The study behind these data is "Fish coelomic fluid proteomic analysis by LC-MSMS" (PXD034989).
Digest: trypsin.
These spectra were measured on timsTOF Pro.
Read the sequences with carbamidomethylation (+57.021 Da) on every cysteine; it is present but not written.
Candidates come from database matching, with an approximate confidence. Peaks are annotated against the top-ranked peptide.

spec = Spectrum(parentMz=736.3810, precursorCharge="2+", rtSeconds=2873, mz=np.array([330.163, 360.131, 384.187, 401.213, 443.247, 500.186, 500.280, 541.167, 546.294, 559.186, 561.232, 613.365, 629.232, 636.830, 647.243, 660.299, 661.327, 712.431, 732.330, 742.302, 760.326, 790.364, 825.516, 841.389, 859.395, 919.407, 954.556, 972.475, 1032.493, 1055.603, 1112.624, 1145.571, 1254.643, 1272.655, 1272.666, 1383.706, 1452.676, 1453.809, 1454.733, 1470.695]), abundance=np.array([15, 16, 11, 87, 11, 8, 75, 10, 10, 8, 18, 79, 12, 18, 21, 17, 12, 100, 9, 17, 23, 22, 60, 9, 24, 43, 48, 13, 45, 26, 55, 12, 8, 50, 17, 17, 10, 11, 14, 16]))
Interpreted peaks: 401.213 y3, 500.280 y4, 613.365 y5, 712.431 y6, 825.516 y7, 954.556 y8, 1055.603 y9, 1112.624 y10, 1272.655 y11, 636.830 y11++, 360.131 b3, 647.243 b6, 760.326 b7, 859.395 b8, 972.475 b9, 384.187 y3-NH3, 1254.643 y11-H2O, 500.186 b5-H2O, 629.232 b6-H2O, 841.389 b8-H2O, 732.330 a7, 443.247 int TEIV
Sequence: AQCGTEIVIVPER (0.99)
Modifications: only the fixed ones
Elemental formula: C62H106N18O21S
Calculated monoisotopic mass: 1470.7501 Da
Precursor mass error: -1.8 ppm
Share of listed intensity explained: 71%
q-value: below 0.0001